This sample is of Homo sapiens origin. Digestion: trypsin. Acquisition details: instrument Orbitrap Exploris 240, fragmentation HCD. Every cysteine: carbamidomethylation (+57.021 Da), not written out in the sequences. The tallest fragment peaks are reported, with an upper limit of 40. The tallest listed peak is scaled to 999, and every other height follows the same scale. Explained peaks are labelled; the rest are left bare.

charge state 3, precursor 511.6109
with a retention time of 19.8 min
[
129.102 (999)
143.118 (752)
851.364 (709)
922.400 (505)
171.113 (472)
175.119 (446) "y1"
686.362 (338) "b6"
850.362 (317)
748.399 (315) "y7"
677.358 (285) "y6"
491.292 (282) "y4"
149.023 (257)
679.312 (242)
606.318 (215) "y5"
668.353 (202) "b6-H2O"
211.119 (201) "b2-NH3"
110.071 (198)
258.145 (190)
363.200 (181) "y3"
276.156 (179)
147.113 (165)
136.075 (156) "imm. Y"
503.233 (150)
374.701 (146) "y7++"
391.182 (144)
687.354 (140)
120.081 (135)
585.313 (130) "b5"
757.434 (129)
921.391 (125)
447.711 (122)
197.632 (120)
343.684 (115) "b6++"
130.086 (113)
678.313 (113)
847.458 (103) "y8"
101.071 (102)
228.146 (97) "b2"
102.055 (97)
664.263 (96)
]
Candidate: ARPPYTVAADKSTR (99%)
PTMs: none; Molecular formula: C66H109N21O21; Theoretical neutral mass: 1531.8107 Da; Mass error: +0.1 ppm; Share of listed intensity explained: 33%; Protein: tRNA endonuclease ANKZF1 (ANKZF1, Q9H8Y5); Taxon: Homo sapiens; Measured neutral mass: 1531.811 Da; Residues whose order the peaks leave open: A1-R2, P3-Y5, S12-T13